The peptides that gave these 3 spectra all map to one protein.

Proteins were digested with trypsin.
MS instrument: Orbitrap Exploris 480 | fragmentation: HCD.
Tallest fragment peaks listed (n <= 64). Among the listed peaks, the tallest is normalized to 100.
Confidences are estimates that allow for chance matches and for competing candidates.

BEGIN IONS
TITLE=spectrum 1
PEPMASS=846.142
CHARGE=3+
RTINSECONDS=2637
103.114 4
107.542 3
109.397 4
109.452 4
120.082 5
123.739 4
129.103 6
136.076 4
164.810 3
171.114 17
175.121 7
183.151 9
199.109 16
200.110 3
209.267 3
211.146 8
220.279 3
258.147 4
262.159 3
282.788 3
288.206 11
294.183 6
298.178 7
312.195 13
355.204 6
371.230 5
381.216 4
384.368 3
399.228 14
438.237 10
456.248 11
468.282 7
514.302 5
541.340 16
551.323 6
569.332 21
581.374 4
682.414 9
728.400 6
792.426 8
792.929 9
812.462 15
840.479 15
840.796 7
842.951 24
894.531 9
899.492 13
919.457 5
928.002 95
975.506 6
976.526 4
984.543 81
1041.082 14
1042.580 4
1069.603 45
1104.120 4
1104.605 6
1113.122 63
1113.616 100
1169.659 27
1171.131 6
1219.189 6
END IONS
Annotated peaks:
a2: 171.114
y1: 175.121
internal-PL-CO: 183.151
b2: 199.109
internal-PL: 211.146
internal-LSG: 258.147
y2: 288.206
b3-H2O: 294.183
internal-PLS: 298.178
b3: 312.195
a4: 371.230
b4-H2O: 381.216
b4: 399.228
b5-H2O: 438.237
b5: 456.248
internal-PLSGI: 468.282
y4: 514.302
a6: 541.340
b6-H2O: 551.323
b6: 569.332
internal-PLSGII: 581.374
b7: 682.414
y12++: 728.400
y13++: 792.426
y13++ isotope: 792.929
y22+++: 812.462
y14++: 842.951
y15++: 899.492
y16++: 928.002
y17++: 984.543
y18++: 1041.082
y19++: 1069.603
y20-H2O++: 1104.120
y20-NH3++: 1104.605
y20++: 1113.122
y20++ isotope: 1113.616
y21++: 1169.659
Rank 1: TPLSGIIGLTQMTLTQNPRPEIR, 0.99

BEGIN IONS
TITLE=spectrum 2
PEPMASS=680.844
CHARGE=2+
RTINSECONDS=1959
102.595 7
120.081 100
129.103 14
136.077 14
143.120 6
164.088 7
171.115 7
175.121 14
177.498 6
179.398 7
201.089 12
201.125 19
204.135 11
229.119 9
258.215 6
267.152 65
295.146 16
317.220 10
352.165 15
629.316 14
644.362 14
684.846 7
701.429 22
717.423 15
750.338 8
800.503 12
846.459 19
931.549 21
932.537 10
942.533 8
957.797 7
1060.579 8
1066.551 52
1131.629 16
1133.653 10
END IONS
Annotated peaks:
imm F: 120.081
y1-H2O: 129.103
imm Y: 136.077
internal-LG-CO: 143.120
internal-LG: 171.115
internal-EA: 201.089
y2: 204.135
a2: 267.152
b2: 295.146
y3: 317.220
b3: 352.165
y7: 717.423
y8: 846.459
y10: 1066.551
Rank 1: FFGYESEALLGK, 0.99
Further peaks fit a co-eluting peptide: EVAEMVNIISVR (2+), giving y1 175.121, b2 229.119, y6 701.429, y7 800.503, y8 931.549, y9 1060.579, y10 1131.629

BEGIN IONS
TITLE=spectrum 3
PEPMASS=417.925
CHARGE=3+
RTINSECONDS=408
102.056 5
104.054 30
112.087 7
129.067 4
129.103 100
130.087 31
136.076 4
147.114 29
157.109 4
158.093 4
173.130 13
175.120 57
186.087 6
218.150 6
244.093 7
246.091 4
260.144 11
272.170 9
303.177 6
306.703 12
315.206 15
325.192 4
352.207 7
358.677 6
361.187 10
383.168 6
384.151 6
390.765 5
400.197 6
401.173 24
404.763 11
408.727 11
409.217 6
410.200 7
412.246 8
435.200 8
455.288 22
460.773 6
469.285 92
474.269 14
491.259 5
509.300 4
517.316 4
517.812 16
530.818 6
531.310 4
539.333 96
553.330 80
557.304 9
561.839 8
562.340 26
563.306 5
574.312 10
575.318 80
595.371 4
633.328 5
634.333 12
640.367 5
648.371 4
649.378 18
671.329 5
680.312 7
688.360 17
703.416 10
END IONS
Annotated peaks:
imm E: 102.056
imm R-NH3: 112.087
y1-H2O: 129.103
y1-NH3: 130.087
y1: 147.114
y2: 218.150
b5++: 306.703
y3: 315.206
b7++: 404.763
prec-NH3+++: 412.246
b8-NH3++: 460.773
b8++: 469.285
b9-NH3++: 509.300
b9++: 517.812
b10++: 553.330
b5-NH3: 595.371
y6: 640.367
Rank 1: RVLSRPVEPAK, 0.98
Further peaks fit a co-eluting peptide: MKTIADR (2+), giving y1 175.120, b2 260.144, y3 361.187, y4 474.269, y5 575.318, y6 703.416

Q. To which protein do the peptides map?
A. Sensory/regulatory protein RpfC (C3Y92_08115, A0A4P6HJY6, Solidesulfovibrio carbinolicus).

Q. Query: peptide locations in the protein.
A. FFGYESEALLGK (172-183), TPLSGIIGLTQMTLTQNPRPEIR (441-463), RVLSRPVEPAK (795-805).

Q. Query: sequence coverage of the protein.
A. Coverage = 46/919 residues = 5%.